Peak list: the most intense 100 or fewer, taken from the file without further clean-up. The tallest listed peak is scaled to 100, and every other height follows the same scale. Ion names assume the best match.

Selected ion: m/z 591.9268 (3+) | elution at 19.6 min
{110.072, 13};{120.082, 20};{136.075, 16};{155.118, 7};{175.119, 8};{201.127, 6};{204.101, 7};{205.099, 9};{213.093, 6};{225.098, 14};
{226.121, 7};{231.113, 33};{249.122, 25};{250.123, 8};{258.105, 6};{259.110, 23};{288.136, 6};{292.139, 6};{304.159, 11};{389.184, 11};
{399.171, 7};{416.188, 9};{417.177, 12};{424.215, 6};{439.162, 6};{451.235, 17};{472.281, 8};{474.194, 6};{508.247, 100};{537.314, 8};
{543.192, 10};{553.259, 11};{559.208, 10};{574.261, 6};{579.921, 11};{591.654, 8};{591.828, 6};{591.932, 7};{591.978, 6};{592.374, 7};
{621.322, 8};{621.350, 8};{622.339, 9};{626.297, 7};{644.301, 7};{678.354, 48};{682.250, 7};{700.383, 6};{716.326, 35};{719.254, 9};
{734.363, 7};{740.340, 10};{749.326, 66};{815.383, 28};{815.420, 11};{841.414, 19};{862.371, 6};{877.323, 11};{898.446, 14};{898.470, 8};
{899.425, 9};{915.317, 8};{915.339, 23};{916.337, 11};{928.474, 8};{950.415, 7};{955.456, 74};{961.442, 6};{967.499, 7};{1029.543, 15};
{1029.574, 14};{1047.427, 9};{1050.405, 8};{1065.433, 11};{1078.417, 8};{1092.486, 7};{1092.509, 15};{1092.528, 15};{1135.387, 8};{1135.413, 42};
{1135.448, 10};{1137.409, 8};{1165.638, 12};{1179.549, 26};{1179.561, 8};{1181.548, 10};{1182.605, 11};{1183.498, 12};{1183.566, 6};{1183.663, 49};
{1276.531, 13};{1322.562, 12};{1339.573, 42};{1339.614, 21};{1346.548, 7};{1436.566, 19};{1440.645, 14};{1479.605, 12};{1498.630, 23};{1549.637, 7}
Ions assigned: 175.119 y1 +R, 304.159 y2 +E, 451.235 y3 +F, 226.121 y3++, 508.247 y4 +G, 621.322 y5 +L, 678.354 y6 +G, 841.414 y7 +Y, 898.446 y8 +G, 955.456 y9 +G, 1092.528 y10 +H, 1179.549 y11 +S, 1339.573 y12 +C(+57.02), 1440.645 y13 +T, 749.326 y14++ +G, 682.250 b6, 1322.562 y12-NH3, 740.340 y14-H2O++, 259.110 b2-H2O, 417.177 b4-H2O, 915.339 b9-H2O, 1078.417 b10-H2O, 1135.413 b11-H2O, 249.122 a2, 225.098 internal-SH, 110.072 immonium H, 120.082 immonium F, 136.075 immonium Y, 916.337 b9-H2O isotope
Top hit: EFGTC(+57.02)SHGGYGLGFER
Match confidence: very high, 99%
Other contenders: none found
Modifications: carbamidomethylation on C5
Formula: C77H108N22O25S
Theoretical neutral mass: 1772.7577 Da
Share of listed intensity explained: 48%
Cleavages seen: 14 of 15
Neutral mass: 1772.759 Da

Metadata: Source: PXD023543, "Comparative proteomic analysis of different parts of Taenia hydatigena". The specimen is from Taenia hydatigena. The study compares the proteomes of two parts of the larval cyst (Cysticercus tenuicollis) of the canine tapeworm Taenia hydatigena: the scolex (CS) and the cyst without the scolex (CWS). The cysts were collected from the mesentery of slaughtered sheep and profiled by label-free LC-MS/MS, with selected proteins validated by Western blotting. The digesting enzyme was trypsin. The spectra were recorded on TripleTOF 5600.